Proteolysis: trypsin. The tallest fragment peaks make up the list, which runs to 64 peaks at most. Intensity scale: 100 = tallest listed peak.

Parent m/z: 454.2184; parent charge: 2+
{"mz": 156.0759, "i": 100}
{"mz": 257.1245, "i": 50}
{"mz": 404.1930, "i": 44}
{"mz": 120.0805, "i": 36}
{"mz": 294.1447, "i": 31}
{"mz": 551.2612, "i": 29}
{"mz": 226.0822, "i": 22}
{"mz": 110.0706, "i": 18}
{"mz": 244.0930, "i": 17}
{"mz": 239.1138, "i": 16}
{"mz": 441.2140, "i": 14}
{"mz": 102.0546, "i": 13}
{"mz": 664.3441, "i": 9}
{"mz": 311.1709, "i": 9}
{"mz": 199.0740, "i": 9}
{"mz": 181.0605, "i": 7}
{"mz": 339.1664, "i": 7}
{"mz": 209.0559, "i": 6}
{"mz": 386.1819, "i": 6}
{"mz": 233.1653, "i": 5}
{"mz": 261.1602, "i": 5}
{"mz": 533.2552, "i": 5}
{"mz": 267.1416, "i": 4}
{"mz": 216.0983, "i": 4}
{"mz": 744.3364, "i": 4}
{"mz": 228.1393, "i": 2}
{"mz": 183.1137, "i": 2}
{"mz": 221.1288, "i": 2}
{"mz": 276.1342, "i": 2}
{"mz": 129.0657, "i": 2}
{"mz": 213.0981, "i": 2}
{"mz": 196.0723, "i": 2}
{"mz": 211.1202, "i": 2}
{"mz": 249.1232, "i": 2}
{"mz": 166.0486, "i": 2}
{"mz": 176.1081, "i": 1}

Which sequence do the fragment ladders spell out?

For the precursor at m/z 454.2184 in charge state 2+, the neutral mass is 906.422 Da.

y series, read from the C-terminus, starting from water plus a proton (19.018):
y1 156.0759: +137.0581 = H
y2 257.1245: +101.0486 = T
y3 404.1930: +147.0685 = F
y4 551.2612: +147.0682 = F
y5 664.3441: +113.0829 = L/I
How far from the last y ion to MH+? 243.09 = a gap (could be D + Q, or E + N, or G + W, in either order)

From these steps alone: <243.09>LFFTH. L stands for leucine or isoleucine, which have the same mass.

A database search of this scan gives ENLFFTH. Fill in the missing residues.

243.09 = EN (calculated 243.086)
Calculated mass 906.424 Da; observed 906.422 Da.

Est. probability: 0.99
Labelled peaks:
  156.0759 y1+
  257.1245 y2+
  404.1930 y3+
  551.2612 y4+
  276.1342 y4++
  664.3441 y5+
  244.0930 b2+
  239.1138 y2-H2O+
  386.1819 y3-H2O+
  533.2552 y4-H2O+
  226.0822 b2-H2O+
  339.1664 b3-H2O+
  102.0546 a1+
  216.0983 a2+
  221.1288 int FT-CO
  233.1653 int LF-CO
  249.1232 int FT
  261.1602 int LF
  110.0706 immonium H
  120.0805 immonium F